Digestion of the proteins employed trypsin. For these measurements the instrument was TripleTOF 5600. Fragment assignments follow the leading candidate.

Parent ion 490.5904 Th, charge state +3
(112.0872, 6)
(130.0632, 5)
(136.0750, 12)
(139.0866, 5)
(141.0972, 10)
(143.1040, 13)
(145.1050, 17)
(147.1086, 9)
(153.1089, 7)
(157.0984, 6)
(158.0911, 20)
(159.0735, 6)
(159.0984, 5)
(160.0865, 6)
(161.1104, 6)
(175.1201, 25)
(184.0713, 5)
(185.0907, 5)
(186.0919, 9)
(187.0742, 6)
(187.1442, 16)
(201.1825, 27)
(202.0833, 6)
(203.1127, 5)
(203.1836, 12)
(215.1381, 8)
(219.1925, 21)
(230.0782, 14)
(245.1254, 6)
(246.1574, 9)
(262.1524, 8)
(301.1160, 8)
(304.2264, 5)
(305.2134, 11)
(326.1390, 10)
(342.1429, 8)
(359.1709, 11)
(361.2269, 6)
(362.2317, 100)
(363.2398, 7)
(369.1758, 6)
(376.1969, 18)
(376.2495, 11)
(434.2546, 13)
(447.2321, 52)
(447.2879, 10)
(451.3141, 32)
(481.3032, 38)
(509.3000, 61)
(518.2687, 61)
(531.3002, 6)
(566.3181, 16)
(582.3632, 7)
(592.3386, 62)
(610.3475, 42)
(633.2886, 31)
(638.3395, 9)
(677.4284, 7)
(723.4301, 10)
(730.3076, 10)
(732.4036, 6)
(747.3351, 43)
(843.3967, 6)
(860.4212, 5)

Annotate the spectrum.
mz,ion
175.12,y1 +R
262.15,y2 +S
376.20,y3 +N
447.23,y4 +A
518.27,y5 +A
633.29,y6 +D
747.34,y7 +N
860.42,y8 +L
362.23,b1 +[iTRAQ8plex]-G
509.30,b2 +F
610.35,b3 +T
723.43,b4 +L
158.09,y1-NH3
245.13,y2-NH3
359.17,y3-NH3
730.31,y7-NH3
843.40,y8-NH3
592.34,b3-H2O
481.30,a2
582.36,a3
184.07,int(NS-H2O)
187.14,int(TL-CO)
202.08,int(NS)
215.14,int(TL)
230.08,int(ND)
301.12,int(NDA)
112.09,imm(R-NH3)
305.21,tag ion

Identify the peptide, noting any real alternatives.
[iTRAQ8plex]-GFTLNDAANSR [firm, 99%]

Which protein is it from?
Leucine-rich PPR motif-containing protein, mitochondrial (LRPPRC, P42704), residues 1099 to 1109.

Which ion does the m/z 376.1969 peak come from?
m/z 376.1969 represents y3, namely the last 3 residues (NSR), charge 1+.

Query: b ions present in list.
b1, b2, b3 and b4.

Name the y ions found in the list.
y1, y2, y3, y4, y5, y6, y7 and y8.